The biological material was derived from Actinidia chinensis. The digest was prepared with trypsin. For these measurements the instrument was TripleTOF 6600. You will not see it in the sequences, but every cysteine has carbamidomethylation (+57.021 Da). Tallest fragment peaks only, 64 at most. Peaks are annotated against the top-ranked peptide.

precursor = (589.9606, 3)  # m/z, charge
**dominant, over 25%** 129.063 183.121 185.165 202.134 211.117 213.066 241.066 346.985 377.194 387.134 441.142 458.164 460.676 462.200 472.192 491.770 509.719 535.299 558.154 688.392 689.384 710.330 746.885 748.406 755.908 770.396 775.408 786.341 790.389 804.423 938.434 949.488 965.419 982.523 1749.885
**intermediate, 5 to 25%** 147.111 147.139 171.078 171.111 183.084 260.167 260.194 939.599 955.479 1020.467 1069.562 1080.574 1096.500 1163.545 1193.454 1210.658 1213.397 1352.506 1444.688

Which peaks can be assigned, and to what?
* 147.111 = y(1) +K
* 260.194 = y(2) +L
* 748.406 = y(8)
* 982.523 = y(10) +PH
* 491.770 = y(10)²⁺
* 1069.562 = y(11) +S
* 755.908 = y(15)²⁺
* 804.423 = y(16)²⁺ +P
* 387.134 = b(3) +CPE
* 458.164 = b(4) +A
* 786.341 = b(7) +LQS
* 1020.467 = b(9) +PH
* 746.885 = y(15)-H2O²⁺
* 710.330 = b(14)-H2O²⁺

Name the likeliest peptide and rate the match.
CPEALQSPHSGSVSALK (99%)

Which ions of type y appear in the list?
y1, y2, y8, y10, y11, y15 and y16.

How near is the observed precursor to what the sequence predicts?
Referenced to the computed m/z of 589.9613, the error is -1.2 ppm.

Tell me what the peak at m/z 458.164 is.
You are looking at b(4) at m/z 458.164, which corresponds to the first 4 residues (CPEA), charge 1+.